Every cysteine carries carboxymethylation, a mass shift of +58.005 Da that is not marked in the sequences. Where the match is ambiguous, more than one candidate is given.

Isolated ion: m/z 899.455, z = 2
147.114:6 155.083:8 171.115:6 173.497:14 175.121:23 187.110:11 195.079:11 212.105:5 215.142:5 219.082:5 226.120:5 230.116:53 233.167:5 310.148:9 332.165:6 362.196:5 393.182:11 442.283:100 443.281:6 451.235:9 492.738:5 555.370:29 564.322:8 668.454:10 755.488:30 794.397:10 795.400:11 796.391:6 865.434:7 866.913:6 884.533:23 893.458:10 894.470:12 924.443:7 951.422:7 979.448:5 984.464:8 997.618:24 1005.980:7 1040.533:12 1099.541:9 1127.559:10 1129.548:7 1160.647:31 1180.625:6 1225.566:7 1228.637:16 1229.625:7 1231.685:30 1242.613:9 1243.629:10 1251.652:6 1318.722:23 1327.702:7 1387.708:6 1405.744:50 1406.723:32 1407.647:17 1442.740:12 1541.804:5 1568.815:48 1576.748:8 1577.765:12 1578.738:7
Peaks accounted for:
internal-PG: 155.08
internal-GI: 171.12
y1: 175.12
b2-H2O: 212.11
b2: 230.12
b3: 393.18
y4: 442.28
y5: 555.37
y6: 668.45
y7: 755.49
y8: 884.53
y9: 997.62
y10: 1160.65
b11-H2O: 1225.57
y11: 1231.69
y12: 1318.72
y13: 1405.74
y14: 1568.82
Hits:
* TQYSSAM(+31.99)LESLLPGIR, 0.90
PTMs: dioxidation on M7
Matched intensity: 56%
Backbone bonds with an ion: 12 of 15
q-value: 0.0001
Measured neutral mass: 1796.895 Da
Stretches of unproven order: T1-Q2, P13-I15

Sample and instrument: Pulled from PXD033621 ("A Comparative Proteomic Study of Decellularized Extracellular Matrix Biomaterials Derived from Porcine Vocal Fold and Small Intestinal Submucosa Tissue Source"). Sample source (organism): Sus scrofa. Conditions of this sample: material: small intestinal submucosa; treatment: decellularized (commercial). The protease used was trypsin. Data acquired on Orbitrap Fusion.